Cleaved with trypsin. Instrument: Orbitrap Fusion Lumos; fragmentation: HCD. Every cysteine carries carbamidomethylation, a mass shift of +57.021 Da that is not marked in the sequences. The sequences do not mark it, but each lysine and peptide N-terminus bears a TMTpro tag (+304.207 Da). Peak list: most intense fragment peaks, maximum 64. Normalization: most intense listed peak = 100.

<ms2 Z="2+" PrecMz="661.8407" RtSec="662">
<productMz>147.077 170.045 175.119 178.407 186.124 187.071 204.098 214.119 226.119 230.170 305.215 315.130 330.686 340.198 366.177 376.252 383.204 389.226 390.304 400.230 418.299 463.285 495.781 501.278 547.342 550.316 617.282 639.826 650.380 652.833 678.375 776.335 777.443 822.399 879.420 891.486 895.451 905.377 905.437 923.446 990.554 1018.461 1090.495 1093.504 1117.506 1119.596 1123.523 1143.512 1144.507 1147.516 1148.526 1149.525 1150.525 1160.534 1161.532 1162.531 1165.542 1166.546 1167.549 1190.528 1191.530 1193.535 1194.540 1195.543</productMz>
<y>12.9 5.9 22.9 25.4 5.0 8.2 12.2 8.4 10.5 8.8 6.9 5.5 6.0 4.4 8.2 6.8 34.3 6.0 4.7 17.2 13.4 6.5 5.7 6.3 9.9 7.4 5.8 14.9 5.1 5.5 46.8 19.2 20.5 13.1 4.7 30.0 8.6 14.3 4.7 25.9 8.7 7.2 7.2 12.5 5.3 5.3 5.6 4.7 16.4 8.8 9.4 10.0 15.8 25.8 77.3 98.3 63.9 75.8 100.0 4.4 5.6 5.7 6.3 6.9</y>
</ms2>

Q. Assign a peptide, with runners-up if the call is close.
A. ASSQVNVEGQ, probable, 90%

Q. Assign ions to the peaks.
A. 147.08 -> y1 | 187.07 -> y2-NH3 | 204.10 -> y2 | 305.22 -> intact tag | 315.13 -> y3-H2O | 376.25 -> b1 | 463.29 -> b2 | 550.32 -> b3 | 650.38 -> a4 | 678.38 -> b4 | 777.44 -> b5 | 891.49 -> b6 | 990.55 -> b7 | 1119.60 -> b8

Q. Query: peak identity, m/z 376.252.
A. m/z 376.252 corresponds to b1, i.e. the first residue (A), charge 1+.

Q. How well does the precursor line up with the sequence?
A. m/z (calc) = 661.8472; error = -9.8 ppm.

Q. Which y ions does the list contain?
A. y1 and y2.

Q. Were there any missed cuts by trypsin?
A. None.